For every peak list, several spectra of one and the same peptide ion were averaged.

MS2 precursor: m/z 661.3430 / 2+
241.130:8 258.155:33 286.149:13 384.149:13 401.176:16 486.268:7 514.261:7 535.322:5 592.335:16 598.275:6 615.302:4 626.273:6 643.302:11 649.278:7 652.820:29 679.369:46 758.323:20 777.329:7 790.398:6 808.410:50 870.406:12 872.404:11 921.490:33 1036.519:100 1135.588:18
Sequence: WVDLESGFQIK
Probability: 0.99
Theoretical neutral mass: 1320.6714 Da; Intensity explained: 81%; Cleavages seen: 7 of 10; Stretches of unproven order: F8-K11
Matched peaks: 258.155 a2 | 286.149 b2 | 401.176 b3 | 486.268 a4 | 514.261 b4 | 535.322 y4 | 592.335 y5 | 615.302 a5 | 643.302 b5 | 652.820 prec-NH3^2 | 679.369 y6 | 790.398 y7-H2O | 808.410 y7 | 921.490 y8 | 1036.519 y9 | 1135.588 y10

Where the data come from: Biological source: Zea mays. Fragmentation | CID.